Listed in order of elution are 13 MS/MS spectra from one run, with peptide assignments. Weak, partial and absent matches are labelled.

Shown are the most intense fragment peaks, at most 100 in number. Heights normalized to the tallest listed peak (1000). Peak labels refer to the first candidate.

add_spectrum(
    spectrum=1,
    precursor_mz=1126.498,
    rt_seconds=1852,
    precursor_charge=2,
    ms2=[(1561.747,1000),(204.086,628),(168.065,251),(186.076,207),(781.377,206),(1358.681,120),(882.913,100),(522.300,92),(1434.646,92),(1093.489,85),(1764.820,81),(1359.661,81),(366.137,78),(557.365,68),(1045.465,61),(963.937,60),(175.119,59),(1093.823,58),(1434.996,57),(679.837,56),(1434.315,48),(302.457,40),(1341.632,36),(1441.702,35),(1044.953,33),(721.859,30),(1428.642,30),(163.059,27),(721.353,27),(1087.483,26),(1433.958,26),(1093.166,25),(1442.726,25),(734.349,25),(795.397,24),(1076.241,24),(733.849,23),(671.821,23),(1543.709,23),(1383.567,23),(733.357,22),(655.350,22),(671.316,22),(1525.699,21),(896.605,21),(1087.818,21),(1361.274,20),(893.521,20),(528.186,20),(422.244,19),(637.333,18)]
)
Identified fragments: none
Leading candidate: none found

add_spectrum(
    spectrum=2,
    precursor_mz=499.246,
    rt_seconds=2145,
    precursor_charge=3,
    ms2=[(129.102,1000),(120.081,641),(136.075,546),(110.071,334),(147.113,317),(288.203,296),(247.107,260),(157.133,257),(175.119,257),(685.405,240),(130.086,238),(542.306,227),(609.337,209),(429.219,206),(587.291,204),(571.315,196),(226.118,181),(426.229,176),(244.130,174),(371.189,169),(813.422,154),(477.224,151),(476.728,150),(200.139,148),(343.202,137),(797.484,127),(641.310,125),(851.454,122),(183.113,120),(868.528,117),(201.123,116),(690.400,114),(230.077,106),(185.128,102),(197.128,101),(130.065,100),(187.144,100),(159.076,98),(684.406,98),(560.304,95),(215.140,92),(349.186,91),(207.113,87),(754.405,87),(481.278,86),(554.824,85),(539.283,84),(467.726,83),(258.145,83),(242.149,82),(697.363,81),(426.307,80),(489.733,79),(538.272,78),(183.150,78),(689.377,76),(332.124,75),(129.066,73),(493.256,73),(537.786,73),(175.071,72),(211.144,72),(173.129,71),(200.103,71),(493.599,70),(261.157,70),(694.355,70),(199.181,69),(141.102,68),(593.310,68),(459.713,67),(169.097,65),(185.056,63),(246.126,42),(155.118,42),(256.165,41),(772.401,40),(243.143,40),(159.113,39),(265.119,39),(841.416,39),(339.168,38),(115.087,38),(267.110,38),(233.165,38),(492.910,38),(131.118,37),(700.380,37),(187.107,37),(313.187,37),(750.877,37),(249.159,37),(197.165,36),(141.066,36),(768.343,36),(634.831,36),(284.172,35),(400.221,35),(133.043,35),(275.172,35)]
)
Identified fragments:
y1-H2O: 129.102
imm. Y: 136.075
imm. H: 110.071
y1: 147.113
y1-NH3: 130.086
y5: 560.304
y6^2: 349.186
y2-H2O: 258.145
y6: 697.363
y9^2: 537.786
prec-H2O^3: 492.910
Leading candidate: QYEYTIHVNAEK selected as M+1, probability 25%; or LC(cam)AELNLSGSEFR, probability 5%
More than one peptide fits the precursor and some of the fragments.
Probable second peptide in the scan: KAILPADLR, 2+, precursor 498.81. Ions: y1 175.119, b2 200.139, y2 288.203, b4 426.307, y6 684.406, y7 797.484, y8 868.528

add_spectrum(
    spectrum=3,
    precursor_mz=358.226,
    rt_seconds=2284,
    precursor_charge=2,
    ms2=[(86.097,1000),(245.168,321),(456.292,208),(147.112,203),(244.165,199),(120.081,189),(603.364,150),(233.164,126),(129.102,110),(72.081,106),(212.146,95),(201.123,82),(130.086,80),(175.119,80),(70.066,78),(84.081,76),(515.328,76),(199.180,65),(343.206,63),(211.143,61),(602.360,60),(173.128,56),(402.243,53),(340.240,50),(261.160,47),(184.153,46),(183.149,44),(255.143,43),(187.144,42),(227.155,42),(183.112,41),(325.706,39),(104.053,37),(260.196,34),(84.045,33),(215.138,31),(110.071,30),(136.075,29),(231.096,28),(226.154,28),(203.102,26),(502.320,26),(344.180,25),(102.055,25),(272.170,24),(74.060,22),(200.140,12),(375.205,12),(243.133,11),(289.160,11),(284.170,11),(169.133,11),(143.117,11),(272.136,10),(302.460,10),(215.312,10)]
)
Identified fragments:
imm. L/I: 86.097
b2: 201.123
y1: 175.119
y5: 515.328
y6: 602.360
a2: 173.128
y4: 402.243
b2-H2O: 183.112
Leading candidate: LSLGLGR, probability 70%

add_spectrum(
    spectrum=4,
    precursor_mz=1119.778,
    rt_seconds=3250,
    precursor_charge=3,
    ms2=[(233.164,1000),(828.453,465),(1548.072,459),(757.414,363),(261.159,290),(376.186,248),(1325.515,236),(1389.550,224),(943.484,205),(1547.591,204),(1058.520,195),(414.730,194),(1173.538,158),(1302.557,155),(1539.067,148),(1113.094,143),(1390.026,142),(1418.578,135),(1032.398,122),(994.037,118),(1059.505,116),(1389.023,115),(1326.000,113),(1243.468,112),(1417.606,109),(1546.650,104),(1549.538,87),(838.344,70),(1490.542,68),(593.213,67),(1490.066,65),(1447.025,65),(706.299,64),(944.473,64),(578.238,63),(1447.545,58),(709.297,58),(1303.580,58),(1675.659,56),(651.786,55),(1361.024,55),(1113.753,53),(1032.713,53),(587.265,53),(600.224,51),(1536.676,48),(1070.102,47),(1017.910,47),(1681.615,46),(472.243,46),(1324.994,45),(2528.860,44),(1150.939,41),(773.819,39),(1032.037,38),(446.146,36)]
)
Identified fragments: none
Leading candidate: unknown

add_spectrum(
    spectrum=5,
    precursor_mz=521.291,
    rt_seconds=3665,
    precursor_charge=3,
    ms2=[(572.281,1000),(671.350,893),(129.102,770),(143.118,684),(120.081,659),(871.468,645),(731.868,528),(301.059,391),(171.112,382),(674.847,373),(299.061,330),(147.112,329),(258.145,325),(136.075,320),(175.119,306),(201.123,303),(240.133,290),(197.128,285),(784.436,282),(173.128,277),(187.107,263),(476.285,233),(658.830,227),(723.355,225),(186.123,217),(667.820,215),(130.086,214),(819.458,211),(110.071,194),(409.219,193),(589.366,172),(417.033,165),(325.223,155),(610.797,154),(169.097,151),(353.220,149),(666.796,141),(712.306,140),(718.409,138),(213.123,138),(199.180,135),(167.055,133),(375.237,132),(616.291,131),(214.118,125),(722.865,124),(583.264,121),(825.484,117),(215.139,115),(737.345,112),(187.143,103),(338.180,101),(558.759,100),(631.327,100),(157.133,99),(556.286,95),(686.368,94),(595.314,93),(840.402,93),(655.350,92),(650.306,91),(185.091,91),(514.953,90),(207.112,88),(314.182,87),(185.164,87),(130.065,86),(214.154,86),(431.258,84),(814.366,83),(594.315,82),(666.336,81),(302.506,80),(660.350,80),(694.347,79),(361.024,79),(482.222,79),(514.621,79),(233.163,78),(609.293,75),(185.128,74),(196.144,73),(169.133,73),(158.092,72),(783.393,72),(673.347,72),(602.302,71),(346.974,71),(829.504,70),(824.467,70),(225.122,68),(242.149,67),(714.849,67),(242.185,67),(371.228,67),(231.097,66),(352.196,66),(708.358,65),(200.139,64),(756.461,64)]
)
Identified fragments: none
Leading candidate: none found

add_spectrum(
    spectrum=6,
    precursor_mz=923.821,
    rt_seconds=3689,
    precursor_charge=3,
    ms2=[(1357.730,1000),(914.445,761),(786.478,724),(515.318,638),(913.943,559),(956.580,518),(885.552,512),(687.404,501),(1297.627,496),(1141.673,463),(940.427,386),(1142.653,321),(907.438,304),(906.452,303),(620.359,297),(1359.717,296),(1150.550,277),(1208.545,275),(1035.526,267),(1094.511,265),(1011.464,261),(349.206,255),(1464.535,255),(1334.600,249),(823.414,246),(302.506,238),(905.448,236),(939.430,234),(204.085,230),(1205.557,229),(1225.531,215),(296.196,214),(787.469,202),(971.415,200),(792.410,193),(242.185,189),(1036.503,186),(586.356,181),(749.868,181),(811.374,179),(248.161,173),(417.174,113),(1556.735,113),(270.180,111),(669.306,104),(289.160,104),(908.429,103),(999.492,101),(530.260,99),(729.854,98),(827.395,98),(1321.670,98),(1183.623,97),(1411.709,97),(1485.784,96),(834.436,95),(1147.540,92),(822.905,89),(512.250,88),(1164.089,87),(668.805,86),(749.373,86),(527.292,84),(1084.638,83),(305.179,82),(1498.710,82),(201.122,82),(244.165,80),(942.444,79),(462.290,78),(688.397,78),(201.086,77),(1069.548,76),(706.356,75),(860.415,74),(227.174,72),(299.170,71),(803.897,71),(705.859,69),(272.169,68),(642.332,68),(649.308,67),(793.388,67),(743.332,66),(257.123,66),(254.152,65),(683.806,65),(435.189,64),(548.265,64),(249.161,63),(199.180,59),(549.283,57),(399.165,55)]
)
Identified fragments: none
Leading candidate: unknown
A peptide near this m/z would explain some peaks: ISLKPPGM(ox)DNLTESQGQAVVTAPISAK, 3+, precursor 923.49. Ions: b2 201.122, y5 515.318, y6 586.356, y7 687.404, y10 956.580, y11 1084.638, y15 1485.784

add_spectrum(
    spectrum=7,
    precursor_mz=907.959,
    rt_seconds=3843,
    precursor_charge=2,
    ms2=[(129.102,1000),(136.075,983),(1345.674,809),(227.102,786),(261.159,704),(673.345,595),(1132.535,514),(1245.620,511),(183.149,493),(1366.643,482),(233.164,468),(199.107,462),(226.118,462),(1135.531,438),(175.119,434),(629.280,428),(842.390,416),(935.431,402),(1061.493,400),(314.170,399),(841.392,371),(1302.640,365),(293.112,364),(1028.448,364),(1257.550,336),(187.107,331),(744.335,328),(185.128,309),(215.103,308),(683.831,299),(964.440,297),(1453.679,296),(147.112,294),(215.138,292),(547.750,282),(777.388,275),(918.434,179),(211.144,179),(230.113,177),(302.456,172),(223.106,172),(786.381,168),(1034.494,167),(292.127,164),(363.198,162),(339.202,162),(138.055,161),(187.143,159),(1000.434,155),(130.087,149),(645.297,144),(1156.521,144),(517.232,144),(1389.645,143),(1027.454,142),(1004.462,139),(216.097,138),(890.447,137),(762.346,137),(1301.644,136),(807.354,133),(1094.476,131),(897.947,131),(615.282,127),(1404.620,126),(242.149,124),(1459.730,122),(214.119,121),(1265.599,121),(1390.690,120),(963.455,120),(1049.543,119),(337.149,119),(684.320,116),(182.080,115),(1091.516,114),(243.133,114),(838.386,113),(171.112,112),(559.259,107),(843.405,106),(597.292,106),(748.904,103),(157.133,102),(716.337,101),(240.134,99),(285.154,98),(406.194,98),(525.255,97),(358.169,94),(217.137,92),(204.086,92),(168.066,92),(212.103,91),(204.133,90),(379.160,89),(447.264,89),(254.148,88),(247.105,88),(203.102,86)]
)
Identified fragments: none
Leading candidate: unassigned

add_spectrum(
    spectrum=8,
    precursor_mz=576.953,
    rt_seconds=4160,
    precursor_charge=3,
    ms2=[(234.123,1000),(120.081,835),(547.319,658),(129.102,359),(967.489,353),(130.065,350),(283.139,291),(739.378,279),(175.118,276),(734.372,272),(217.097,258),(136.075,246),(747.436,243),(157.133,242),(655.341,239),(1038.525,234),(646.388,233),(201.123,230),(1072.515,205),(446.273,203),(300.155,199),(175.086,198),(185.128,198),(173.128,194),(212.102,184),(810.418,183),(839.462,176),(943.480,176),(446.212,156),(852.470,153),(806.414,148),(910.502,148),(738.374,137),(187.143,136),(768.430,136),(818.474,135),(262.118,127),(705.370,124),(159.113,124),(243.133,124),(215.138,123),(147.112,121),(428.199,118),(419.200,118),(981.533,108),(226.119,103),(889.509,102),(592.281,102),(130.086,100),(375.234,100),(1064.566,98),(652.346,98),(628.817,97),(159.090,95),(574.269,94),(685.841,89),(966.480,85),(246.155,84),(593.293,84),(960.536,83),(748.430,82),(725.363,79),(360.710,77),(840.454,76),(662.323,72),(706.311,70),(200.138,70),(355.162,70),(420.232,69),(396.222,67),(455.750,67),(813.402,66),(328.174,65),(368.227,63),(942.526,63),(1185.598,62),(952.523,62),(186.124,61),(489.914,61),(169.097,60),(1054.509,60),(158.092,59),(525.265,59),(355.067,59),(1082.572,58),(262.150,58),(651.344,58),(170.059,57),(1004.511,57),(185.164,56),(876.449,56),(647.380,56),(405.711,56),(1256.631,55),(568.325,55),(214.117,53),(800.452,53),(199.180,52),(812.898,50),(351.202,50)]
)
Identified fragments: none
Leading candidate: unknown
A peptide near this m/z would explain some peaks: KATPQEIAAATVTALSR, 3+, precursor 576.66. Ions: y1 175.118, b2 200.138, y2 262.150, y3 375.234, y4 446.273, y5 547.319, y6 646.388, b6 655.341, y7 747.436, b7 768.430, y8 818.474, b8 839.462, y9 889.509, b9 910.502, b10 981.533

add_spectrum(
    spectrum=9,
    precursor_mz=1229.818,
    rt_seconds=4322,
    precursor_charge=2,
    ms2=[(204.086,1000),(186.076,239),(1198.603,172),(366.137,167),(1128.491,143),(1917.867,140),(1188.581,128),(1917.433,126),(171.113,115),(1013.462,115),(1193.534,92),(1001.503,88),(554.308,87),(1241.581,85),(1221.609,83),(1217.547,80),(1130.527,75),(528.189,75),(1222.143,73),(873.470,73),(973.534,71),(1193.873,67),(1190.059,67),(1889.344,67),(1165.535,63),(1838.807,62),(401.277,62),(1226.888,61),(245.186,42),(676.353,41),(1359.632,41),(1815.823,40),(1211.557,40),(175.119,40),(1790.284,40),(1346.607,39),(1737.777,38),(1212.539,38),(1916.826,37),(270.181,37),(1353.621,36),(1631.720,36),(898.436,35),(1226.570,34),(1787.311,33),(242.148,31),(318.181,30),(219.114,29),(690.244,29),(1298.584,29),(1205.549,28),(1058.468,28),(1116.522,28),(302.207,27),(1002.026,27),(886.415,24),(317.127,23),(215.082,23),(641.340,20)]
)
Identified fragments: none
Leading candidate: no peptide assigned

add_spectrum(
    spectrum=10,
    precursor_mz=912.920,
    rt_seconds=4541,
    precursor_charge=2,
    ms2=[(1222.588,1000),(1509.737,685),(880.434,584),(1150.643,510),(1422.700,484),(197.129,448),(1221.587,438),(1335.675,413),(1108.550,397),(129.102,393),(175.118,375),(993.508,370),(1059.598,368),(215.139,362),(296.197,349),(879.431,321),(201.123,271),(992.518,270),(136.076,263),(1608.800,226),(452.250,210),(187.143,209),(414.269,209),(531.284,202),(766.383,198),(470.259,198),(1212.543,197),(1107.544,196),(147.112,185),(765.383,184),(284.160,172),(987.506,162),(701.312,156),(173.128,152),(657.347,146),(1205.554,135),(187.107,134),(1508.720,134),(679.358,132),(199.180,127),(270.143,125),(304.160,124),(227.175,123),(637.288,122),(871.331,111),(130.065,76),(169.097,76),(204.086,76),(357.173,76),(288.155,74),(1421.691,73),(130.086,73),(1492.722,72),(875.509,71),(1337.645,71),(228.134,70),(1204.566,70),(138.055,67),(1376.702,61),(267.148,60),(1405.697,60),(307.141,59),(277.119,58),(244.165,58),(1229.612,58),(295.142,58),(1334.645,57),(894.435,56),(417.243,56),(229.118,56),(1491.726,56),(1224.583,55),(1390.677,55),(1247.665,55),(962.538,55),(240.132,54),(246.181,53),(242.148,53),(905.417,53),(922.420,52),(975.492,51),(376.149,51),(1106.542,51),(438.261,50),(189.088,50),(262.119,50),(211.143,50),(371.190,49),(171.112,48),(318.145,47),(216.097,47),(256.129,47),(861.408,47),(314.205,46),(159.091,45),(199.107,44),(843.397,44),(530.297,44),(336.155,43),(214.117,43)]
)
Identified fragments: none
Leading candidate: no peptide assigned
A peptide near this m/z would explain some peaks: ITVSSINDINSFNLER, 2+, precursor 911.47. Ions: y1 175.118, b2 215.139, y2 304.160, b3 314.205, y3 417.243, y7 879.431, y8 992.518, y9 1107.544, y10 1221.587, b13 1405.697

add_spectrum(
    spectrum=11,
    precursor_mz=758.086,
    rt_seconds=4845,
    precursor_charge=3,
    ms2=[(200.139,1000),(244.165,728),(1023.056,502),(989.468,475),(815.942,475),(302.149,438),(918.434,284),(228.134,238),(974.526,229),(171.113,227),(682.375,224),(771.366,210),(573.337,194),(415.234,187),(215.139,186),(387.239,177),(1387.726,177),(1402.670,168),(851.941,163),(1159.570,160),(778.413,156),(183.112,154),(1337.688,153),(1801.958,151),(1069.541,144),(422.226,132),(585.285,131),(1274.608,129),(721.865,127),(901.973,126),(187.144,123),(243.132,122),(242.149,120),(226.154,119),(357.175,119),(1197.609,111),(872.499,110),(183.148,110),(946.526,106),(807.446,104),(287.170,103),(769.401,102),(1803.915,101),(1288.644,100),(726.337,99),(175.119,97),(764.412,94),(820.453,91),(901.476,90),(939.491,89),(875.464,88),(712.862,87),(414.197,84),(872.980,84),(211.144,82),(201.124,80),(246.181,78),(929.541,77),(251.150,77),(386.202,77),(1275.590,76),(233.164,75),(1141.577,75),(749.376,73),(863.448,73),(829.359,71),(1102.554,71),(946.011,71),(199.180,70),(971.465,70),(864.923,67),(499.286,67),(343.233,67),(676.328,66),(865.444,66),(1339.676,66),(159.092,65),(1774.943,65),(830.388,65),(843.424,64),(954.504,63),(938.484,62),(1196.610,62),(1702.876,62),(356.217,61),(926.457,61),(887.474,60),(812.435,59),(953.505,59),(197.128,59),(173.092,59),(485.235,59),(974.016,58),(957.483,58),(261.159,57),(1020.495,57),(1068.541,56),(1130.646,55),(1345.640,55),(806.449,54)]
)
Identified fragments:
a2: 200.139
y2: 244.165
y18^2: 1023.056
y14^2: 815.942
internal PGF: 302.149
b2: 228.134
y17^2: 974.526
y18^3: 682.375
internal IPGF: 415.234
y2-H2O: 226.154
y16^2: 946.011
y3: 343.233
Leading candidate: NIPGFLPLSERDTQTLFVPK, probability 90%

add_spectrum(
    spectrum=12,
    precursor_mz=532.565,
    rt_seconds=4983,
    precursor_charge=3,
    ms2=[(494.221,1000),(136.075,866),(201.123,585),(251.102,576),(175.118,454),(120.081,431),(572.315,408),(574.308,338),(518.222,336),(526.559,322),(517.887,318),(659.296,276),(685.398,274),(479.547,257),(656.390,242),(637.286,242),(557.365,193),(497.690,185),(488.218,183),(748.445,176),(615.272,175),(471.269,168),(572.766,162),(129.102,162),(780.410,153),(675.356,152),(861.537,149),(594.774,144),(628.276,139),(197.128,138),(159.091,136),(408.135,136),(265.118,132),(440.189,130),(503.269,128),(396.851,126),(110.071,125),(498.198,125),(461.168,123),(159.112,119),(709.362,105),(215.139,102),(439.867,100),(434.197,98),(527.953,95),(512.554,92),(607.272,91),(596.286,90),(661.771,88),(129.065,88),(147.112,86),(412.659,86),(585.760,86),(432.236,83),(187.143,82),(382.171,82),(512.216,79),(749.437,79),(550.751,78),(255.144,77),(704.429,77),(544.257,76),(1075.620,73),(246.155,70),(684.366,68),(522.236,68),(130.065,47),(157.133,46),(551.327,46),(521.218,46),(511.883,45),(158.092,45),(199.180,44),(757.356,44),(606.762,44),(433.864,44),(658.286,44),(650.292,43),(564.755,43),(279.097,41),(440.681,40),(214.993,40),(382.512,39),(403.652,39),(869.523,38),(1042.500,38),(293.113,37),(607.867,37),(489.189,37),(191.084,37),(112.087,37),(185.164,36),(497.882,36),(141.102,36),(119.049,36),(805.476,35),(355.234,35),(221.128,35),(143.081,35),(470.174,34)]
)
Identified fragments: none
Leading candidate: none found

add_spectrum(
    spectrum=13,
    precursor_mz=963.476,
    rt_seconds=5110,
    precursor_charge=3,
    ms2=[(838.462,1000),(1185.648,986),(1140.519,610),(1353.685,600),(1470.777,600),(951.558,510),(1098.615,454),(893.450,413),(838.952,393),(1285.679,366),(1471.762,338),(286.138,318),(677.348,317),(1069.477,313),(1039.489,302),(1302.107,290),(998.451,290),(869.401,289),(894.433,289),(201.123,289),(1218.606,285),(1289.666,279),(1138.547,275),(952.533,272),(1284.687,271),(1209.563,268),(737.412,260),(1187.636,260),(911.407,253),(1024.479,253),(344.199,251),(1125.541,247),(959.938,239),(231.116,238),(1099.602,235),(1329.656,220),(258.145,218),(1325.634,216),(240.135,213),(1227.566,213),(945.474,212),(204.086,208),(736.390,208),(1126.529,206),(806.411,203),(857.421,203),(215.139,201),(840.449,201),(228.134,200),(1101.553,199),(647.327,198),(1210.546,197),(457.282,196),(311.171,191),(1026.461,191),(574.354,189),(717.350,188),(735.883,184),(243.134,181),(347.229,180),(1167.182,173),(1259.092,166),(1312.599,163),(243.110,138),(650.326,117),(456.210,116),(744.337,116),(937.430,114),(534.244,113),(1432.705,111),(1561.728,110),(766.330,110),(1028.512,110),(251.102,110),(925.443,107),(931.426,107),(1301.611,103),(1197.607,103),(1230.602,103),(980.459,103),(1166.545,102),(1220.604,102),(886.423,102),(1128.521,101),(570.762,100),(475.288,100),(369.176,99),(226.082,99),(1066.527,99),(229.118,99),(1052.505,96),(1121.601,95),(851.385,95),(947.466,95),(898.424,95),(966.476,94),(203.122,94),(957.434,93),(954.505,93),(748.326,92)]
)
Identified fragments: none
Leading candidate: unidentified

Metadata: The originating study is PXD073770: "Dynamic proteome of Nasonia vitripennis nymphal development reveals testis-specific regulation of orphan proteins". Organism(s): Nasonia vitripennis. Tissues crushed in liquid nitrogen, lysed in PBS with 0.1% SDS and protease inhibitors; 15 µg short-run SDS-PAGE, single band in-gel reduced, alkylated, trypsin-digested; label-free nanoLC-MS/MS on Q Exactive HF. The digestion used trypsin. For these measurements the instrument was Q Exactive HF.